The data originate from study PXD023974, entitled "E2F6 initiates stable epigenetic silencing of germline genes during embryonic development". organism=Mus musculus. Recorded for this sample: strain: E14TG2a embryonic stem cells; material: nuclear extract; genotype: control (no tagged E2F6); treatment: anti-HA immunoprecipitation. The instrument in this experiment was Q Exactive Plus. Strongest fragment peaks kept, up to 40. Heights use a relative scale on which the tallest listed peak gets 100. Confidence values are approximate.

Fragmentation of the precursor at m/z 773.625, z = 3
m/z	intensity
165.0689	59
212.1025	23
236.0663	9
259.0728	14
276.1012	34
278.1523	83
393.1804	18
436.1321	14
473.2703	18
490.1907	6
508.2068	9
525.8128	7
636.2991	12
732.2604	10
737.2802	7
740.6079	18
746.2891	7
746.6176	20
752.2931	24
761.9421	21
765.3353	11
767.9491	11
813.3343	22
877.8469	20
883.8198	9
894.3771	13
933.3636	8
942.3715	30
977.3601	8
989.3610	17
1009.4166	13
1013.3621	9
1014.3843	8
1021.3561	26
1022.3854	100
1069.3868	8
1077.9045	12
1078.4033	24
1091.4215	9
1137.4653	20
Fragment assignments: 278.1523 is y2 | 393.1804 is y3 | 508.2068 is y4 | 636.2991 is y5 | 765.3353 is y6 | 894.3771 is y7 | 1009.4166 is y8 | 1137.4653 is y10 | 813.3343 is y14²⁺ | 877.8469 is y15²⁺ | 942.3715 is y16²⁺ | 1022.3854 is y17²⁺ | 276.1012 is b2 | 436.1321 is b3 | 1021.3561 is b17²⁺ | 490.1907 is y4-H2O | 933.3636 is y16-H2O²⁺ | 1013.3621 is y17-H2O²⁺ | 212.1025 is b2-CH4SO | 259.0728 is b2-NH3 | 752.2931 is parent-CH4SO³⁺ | 767.9491 is parent-NH3³⁺
Peptide: M[Oxidation]QC[Carbamidomethyl]EEGRC[Carbamidomethyl]DGADEEKDDMK, firm, 99%
Modified residues: oxidation on M1, carbamidomethylation on C3 and carbamidomethylation on C8 | Formula: C86H139N27O40S4 | Bonds covered: 12 of 18 | Source protein: Protein LLP homolog (Llph, Q9D945) | Residues: 60-78 | Protein's organism: Mus musculus | Neutral mass: 2317.853 Da